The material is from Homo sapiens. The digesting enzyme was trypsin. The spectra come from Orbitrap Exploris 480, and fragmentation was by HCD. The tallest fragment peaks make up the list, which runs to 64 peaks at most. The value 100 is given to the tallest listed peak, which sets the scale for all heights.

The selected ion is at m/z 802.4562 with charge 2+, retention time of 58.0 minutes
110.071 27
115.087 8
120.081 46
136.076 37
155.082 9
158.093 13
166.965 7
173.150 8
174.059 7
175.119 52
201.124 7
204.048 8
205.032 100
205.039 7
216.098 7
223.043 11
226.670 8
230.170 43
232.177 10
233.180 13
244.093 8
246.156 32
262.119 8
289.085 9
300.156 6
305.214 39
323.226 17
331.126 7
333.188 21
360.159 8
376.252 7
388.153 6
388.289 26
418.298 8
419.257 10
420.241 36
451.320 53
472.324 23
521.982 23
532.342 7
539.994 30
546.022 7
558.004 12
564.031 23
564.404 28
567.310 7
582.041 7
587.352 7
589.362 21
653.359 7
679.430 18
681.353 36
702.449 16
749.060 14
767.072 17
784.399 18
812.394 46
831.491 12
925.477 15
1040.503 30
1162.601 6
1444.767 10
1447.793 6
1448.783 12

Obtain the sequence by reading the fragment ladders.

Neutral precursor mass: 1602.898 Da, from m/z 802.4562 at charge 2+.

y-ion ladder, read starting at the C-terminus, from H2O plus a proton (19.018):
y1 451.320: +432.302 = K(+304.21)
y2 564.404: +113.084 = L/I
y3 679.430: +115.026 = D
Remaining mass between the last y ion and MH+: 924.48 = residues left unassigned

b-ion ladder, read starting at the N-terminus, from a single proton (1.007):
b1 420.241: +419.234 = D with the terminal +304.21
b2 567.310: +147.069 = F
b3 681.353: +114.043 = N
b4 812.394: +131.041 = M
b5 925.477: +113.083 = L/I
b6 1040.503: +115.026 = D
Last b -> MH+ - H2O (whole peptide): 545.39 = tentatively K(+304.21) + L/I, order unknown

Spectrum assigned to (tmtpro)-DFNMIDLK(tmtpro) (calc. 1602.894 Da). The masses do not tell L from I, so that choice is not read from the ladders.

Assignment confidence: 99%
Assignments:
mz,ion
451.32,y_1
120.08,immonium F
812.39,b_4
305.21,whole tag
420.24,b_1
681.35,b_3
1040.50,b_6
564.40,y_2
784.40,a_4
679.43,y_3
925.48,b_5
360.16,int MID
567.31,b_2
653.36,a_3